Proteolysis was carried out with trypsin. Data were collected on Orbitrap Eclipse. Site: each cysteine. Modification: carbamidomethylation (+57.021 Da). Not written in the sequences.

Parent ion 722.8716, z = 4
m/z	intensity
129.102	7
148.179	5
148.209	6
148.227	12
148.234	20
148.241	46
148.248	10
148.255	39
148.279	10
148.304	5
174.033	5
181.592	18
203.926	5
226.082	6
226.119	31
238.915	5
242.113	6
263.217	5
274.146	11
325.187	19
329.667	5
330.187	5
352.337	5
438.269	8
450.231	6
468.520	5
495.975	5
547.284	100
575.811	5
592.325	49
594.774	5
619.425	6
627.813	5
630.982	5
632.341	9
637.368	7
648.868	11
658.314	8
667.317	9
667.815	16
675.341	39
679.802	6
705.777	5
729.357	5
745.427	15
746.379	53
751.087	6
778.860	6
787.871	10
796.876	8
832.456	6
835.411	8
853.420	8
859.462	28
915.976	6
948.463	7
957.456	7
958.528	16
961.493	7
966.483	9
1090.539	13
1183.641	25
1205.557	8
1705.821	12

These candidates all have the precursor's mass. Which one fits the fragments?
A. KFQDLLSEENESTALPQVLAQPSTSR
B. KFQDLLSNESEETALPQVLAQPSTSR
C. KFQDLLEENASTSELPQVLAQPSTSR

Choice A (KFQDLLSEENESTALPQVLAQPSTSR).

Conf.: 0.99
Fragment annotation:
- 226.119: int PQ
- 274.146: y5++
- 325.187: int PQV
- 438.269: int LPQV
- 450.231: y4
- 547.284: y5
- 592.325: y11++
- 632.341: b5
- 637.368: int PQVLAQ
- 648.868: y12++
- 658.314: y6-NH3
- 667.317: b11++
- 675.341: y6
- 729.357: y7-NH3
- 745.427: b6
- 746.379: y7
- 787.871: b14-H2O++
- 796.876: b14++
- 832.456: b7
- 853.420: b15++
- 859.462: y8
- 957.456: b17-NH3++
- 958.528: y9
- 961.493: b8
- 1090.539: b9
- 1183.641: y11
- 1705.821: b15